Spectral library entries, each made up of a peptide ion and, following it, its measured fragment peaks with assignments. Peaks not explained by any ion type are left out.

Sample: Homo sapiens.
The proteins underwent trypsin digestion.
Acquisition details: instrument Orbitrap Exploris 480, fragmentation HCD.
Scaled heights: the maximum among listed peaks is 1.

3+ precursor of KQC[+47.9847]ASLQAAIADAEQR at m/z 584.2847
120.08, 0.22 <b2-H2O(2+)>
175.12, 0.17 <y1>
239.15, 0.06 <b2-H2O>
257.16, 0.16 <b2>
303.18, 0.20 <y2>
329.18, 0.06 <int(SLQ)>
331.15, 0.06 <b6-H2O(2+)>
404.19, 0.13 <b7(2+)>
408.16, 0.07 <b3>
432.22, 0.18 <y3>
439.71, 0.14 <b8(2+)>
451.19, 0.06 <a4>
479.19, 0.27 <b4>
503.26, 0.41 <y4>
548.22, 0.15 <b5-H2O>
566.23, 0.18 <b5>
618.28, 0.52 <y5>
661.30, 0.06 <b6-H2O>
679.31, 0.14 <b6>
689.32, 1.00 <y6>
802.40, 0.52 <y7>
807.37, 0.18 <b7>
878.41, 0.13 <b8>
944.48, 0.15 <y9>
949.44, 0.12 <b9>
Estimated confidence: 0.90

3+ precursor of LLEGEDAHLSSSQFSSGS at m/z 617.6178
110.07, 0.08 <imm H>
120.08, 0.97 <imm F>
145.06, 0.52 <y2-H2O>
147.08, 0.05 <int(SS-CO)>
157.06, 0.07 <int(SS-H2O)>
163.07, 0.26 <y2>
175.07, 0.09 <int(SS)>
199.18, 1.00 <a2>
201.12, 0.03 <int(LS)>
207.11, 0.04 <int(FS-CO)>
215.14, 0.14 <int(LE-CO)>
216.10, 0.07 <int(SQ)>
227.17, 0.40 <b2>
232.09, 0.36 <y3-H2O>
235.11, 0.05 <int(FS)>
243.13, 0.08 <int(LE)>
250.10, 0.13 <y3>
319.13, 0.11 <y4-H2O>
337.14, 0.04 <y4>
356.22, 0.03 <b3>
865.40, 0.04 <b8>
978.49, 0.04 <b9>
979.49, 0.04 <b9 isotope>
1105.48, 0.04 <y11-H2O>
1221.58, 0.04 <b12-H2O>
1239.57, 0.03 <b12>
1349.64, 0.04 <b13-H2O>
1367.66, 0.05 <b13>
1368.65, 0.06 <b13 isotope>
Estimated confidence: 0.99

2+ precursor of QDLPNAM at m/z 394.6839
150.06, 1.00 <y1>
221.10, 0.15 <y2>
226.08, 0.12 <b2-H2O>
244.09, 0.30 <b2>
283.14, 0.21 <int(PNA)>
325.19, 0.04 <int(LPN)>
329.18, 0.04 <a3>
339.17, 0.21 <b3-H2O>
340.15, 0.09 <b3-NH3>
357.18, 0.67 <b3>
415.16, 0.04 <y4-NH3>
454.23, 0.07 <b4>
550.26, 0.06 <b5-H2O>
568.27, 0.08 <b5>
Estimated confidence: 0.90

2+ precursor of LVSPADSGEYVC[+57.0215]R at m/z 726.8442
136.08, 0.18 <imm Y>
175.12, 0.05 <y1>
185.16, 1.00 <a2>
213.16, 0.32 <b2>
256.13, 0.05 <int(SPA)>
284.13, 0.05 <int(PAD)>
434.22, 0.04 <y3>
577.25, 0.10 <y10(2+)>
597.29, 0.07 <y4>
765.34, 0.04 <y6-H2O>
783.35, 0.07 <y6>
870.38, 0.12 <y7>
871.38, 0.12 <y7 isotope>
985.41, 0.14 <y8>
1038.44, 0.05 <y9-H2O>
1039.42, 0.07 <y9-NH3>
1056.44, 0.11 <y9>
1118.52, 0.04 <b11>
1153.49, 0.10 <y10>
1223.51, 0.05 <y11-NH3>
1240.53, 0.09 <y11>
Estimated confidence: 0.99